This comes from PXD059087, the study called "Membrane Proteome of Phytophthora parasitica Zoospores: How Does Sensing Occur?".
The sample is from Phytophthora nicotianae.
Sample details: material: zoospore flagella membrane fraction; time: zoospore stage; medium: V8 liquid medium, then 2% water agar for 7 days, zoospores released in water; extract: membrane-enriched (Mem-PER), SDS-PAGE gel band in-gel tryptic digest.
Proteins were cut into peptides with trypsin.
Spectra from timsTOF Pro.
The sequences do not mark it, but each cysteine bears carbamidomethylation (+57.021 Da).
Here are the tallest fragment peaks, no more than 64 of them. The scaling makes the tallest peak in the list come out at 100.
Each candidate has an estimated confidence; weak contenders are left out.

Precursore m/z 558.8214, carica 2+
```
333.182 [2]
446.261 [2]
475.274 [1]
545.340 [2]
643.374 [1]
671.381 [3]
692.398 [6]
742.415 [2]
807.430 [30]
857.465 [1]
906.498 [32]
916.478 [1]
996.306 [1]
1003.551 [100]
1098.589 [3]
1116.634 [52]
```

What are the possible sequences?
LPVDFVIADK, 0.99

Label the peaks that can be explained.
- 333.182: y(3)
- 446.261: y(4)
- 545.340: y(5)
- 671.381: b(6)
- 692.398: y(6)
- 807.430: y(7)
- 906.498: y(8)
- 1003.551: y(9)
- 1116.634: p

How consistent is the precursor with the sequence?
The deviation from the calculated m/z of 558.8186 is +5.0 ppm.

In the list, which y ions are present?
y3, y4, y5, y6, y7, y8 and y9.

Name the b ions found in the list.
b6.